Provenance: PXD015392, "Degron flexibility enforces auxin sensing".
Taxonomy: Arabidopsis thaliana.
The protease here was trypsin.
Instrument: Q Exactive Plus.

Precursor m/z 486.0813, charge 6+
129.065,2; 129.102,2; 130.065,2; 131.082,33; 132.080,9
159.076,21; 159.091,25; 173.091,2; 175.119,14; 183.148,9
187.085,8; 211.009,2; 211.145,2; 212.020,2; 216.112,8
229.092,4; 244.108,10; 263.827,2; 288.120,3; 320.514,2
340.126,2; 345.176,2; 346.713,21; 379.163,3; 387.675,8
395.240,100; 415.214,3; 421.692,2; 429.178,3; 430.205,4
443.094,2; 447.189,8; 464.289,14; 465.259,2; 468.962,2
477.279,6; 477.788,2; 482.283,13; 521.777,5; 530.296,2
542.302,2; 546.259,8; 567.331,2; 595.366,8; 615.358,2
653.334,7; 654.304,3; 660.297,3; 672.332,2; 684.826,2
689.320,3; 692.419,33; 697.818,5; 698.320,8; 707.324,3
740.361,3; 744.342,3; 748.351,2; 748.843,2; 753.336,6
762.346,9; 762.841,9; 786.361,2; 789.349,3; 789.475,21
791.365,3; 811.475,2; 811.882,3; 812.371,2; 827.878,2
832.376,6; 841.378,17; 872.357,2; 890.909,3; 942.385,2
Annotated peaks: 175.119 y1, 482.283 y4, 595.366 y5, 692.419 y6, 346.713 y6²⁺, 789.475 y7, 395.240 y7²⁺, 263.827 y7³⁺, 159.076 b2, 288.120 b3, 942.385 b10, 841.378 b17²⁺, 890.909 b18²⁺, 465.259 y4-NH3, 832.376 b17-H2O²⁺, 131.082 a2, 129.065 int. GA, 183.148 int. PI-CO, 211.145 int. PI, 216.112 int. GW-CO, 244.108 int. GW, 615.358 int. PPIGLH, 653.334 int. PPRSSQ, 159.091 immonium W
Best match: SAESSSHQGASPPRSSQVVGWPPIGLHR, 90%
Modified residues: none; Chemical formula: C125H195N41O40; Calculated mass: 2910.4485 Da; Bond coverage: 10 of 27; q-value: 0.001